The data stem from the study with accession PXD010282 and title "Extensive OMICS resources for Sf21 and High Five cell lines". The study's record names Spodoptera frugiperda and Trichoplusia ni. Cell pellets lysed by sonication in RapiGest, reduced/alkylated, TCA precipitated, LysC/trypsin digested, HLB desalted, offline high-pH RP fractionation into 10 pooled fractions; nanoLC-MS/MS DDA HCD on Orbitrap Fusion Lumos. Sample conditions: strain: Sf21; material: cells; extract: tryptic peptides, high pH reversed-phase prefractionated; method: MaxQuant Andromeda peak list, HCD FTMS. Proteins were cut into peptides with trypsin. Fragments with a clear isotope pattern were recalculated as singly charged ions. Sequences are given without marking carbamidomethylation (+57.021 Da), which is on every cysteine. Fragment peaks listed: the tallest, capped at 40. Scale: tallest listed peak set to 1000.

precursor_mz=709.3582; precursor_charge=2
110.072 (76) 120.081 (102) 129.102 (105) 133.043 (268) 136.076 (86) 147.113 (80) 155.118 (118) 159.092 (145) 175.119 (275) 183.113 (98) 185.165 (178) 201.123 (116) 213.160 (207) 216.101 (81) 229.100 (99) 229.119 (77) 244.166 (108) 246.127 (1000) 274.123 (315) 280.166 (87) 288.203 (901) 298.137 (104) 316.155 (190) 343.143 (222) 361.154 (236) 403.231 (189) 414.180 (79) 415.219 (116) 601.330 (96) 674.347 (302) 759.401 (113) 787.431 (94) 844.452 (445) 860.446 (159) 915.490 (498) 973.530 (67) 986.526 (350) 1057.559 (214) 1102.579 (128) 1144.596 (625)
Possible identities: {"CLSAAAGIGVDDLR": "near certain, 99%"}
Modifications: only the fixed ones | Formula: C58H100N18O21S | Calculated monoisotopic mass: 1416.7031 Da | Error: -0.9 ppm | Matched intensity: 72% | Backbone bonds with an ion: 10 of 13 | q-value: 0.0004 | Measured neutral mass: 1416.702 Da | Order not shown by the fragments: C1-L2, G9-D11
Labelled peaks: y1+ (175.12) | y2+ (288.20) | y3+ (403.23) | y6+ (674.35) | y7+ (787.43) | y8+ (844.45) | y9+ (915.49) | y10+ (986.53) | y11+ (1057.56) | y12+ (1144.60) | b2+ (274.12) | b3+ (361.15) | b3-H2O+ (343.14) | b4-H2O+ (414.18) | a1+ (133.04) | a2+ (246.13) | internal LS-H2O (183.11) | internal LS (201.12) | internal DL (229.12)